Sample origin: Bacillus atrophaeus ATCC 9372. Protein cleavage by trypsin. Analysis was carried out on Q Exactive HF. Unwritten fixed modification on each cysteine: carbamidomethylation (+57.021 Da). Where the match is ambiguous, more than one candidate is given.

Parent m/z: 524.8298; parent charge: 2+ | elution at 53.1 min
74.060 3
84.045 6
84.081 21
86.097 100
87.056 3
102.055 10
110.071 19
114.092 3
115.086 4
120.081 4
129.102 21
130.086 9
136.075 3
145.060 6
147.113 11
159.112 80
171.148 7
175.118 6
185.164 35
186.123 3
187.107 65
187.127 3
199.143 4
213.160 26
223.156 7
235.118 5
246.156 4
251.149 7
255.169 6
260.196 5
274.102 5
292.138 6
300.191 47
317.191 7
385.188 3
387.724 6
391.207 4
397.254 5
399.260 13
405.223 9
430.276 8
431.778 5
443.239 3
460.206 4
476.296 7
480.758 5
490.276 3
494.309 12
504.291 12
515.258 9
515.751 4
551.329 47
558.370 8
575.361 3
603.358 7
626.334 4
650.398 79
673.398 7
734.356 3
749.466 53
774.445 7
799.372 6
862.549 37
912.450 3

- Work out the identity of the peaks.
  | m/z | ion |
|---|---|
| 147.113 | y1 +K |
| 260.196 | y2 +L |
| 397.254 | y3 +H |
| 494.309 | y4 +P |
| 551.329 | y5 +G |
| 650.398 | y6 +V |
| 749.466 | y7 +V |
| 862.549 | y8 +I |
| 431.778 | y8 2+ |
| 187.107 | b2 +SV |
| 300.191 | b3 +I |
| 399.260 | b4 +V |
| 129.102 | y1-H2O |
| 130.086 | y1-NH3 |
| 476.296 | y4-H2O |
| 317.191 | y6-NH3 2+ |
| 159.112 | a2 |
| 171.148 | internal-VV-CO |
| 185.164 | internal-VI-CO |
| 199.143 | internal-VV |
| 213.160 | internal-VI |
| 223.156 | internal-HL-CO |
| 235.118 | internal-PH |
| 251.149 | internal-HL |
| 292.138 | internal-GPH |
| 391.207 | internal-VGPH |
| 405.223 | internal-GPHL |
| 84.081 | Imm-K-NH3 |
| 86.097 | Imm-L/I |
| 110.071 | Imm-H |

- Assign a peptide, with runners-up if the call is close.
  SVIVVGPHLK (very high)

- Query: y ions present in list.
  y1, y2, y3, y4, y5, y6, y7 and y8.

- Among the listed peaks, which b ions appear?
  b2, b3 and b4.

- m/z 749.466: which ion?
  m/z 749.466, ion y7, the last 7 residues (VVGPHLK), charge 1+.

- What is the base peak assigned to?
  Ion: Imm-L/I. m/z: 86.097. Corresponds to the immonium ion of leucine or isoleucine.